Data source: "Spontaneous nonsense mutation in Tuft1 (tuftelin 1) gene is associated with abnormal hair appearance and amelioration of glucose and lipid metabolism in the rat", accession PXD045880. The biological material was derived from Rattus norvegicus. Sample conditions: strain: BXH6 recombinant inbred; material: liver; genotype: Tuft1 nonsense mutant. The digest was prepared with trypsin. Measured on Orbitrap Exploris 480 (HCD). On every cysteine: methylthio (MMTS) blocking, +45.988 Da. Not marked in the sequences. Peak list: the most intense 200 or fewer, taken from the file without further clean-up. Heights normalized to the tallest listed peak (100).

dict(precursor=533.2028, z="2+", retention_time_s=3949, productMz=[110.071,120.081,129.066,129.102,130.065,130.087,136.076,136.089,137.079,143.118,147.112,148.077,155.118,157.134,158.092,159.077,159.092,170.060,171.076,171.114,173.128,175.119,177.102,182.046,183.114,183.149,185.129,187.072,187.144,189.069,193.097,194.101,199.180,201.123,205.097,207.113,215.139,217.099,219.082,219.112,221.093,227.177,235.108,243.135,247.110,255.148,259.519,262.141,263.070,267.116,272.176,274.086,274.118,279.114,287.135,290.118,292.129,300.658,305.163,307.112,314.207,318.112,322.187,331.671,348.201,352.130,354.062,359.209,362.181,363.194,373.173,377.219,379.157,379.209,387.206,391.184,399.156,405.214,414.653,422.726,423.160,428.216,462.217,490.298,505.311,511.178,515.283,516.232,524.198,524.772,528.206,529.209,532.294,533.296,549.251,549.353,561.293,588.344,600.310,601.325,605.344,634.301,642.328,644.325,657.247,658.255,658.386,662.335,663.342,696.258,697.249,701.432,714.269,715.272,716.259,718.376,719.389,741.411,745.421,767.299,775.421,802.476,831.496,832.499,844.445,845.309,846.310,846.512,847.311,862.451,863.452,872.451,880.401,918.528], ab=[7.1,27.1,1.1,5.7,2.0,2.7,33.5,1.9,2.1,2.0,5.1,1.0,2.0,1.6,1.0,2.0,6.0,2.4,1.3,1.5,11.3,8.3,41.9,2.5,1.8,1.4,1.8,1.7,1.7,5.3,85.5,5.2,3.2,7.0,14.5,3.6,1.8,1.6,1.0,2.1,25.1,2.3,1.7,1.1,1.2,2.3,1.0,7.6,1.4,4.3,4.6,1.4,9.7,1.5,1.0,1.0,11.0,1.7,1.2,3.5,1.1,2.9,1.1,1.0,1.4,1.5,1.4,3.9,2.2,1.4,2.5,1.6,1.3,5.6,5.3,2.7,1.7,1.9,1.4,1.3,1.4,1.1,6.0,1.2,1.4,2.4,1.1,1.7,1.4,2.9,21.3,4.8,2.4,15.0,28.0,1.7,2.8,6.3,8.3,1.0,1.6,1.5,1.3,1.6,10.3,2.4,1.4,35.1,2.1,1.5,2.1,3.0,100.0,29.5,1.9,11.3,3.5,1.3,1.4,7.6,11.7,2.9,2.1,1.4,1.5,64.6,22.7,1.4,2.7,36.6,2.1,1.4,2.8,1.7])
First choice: GYMGECGFR [secure]
Modifications: only the fixed ones
Formula: C44H64N12O13S3
Mass error: +3.1 ppm
Share of listed intensity explained: 58%
Order taken from the database: G1-Y2
Peak annotations: 120.081 (Imm-F), 136.076 (Imm-Y), 137.079 (Imm-Y M+1), 158.092 (y1-17), 159.077 (int(GE-28)), 175.119 (y1), 177.102 (int(GF-28)), 187.072 (int(GE)), 189.069 (int(MG)), 193.097 (a2), 194.101 (a2 M+1), 205.097 (int(GF)), 221.093 (b2), 305.163 (y2-17), 318.112 (int(MGE)), 322.187 (y2), 352.130 (b3), 362.181 (y3-17), 379.209 (y3), 423.160 (y7^2), 511.178 (y4-17), 524.198 (p-18^2), 528.206 (y4), 529.209 (y4 M+1), 657.247 (y5), 658.255 (y5 M+1), 696.258 (y6-18), 697.249 (y6-17), 714.269 (y6), 715.272 (y6 M+1), 845.309 (y7), 846.310 (y7 M+1), 847.311 (y7 M+2)